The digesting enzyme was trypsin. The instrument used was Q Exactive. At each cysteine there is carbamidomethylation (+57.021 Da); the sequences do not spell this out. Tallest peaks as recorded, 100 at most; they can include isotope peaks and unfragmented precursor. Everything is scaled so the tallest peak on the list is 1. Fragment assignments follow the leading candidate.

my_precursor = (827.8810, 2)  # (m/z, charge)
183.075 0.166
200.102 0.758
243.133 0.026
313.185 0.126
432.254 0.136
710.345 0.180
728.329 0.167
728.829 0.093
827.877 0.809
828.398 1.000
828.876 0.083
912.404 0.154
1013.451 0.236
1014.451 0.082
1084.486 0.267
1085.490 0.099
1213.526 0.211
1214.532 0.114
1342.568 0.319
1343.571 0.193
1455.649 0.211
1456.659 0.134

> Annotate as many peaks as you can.
432.254	y3
710.345	y5
912.404	y7
1013.451	y8
1084.486	y9
1213.526	y10
1342.568	y11
1455.649	y12
728.329	y12^2
200.102	b2
313.185	b3
183.075	b2-NH3
827.877	precursor^2
243.133	internal-IE
728.829	y12^2+i
1014.451	y8+i
1085.490	y9+i
1214.532	y10+i
1343.571	y11+i
1456.659	y12+i

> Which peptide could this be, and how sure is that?
AQIEEATSDYDREK
Confidence: confident, 99%

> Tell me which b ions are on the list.
b2 and b3.

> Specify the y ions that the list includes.
y3, y5, y7, y8, y9, y10, y11 and y12.

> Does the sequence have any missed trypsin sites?
The sequence shows 1: after R12.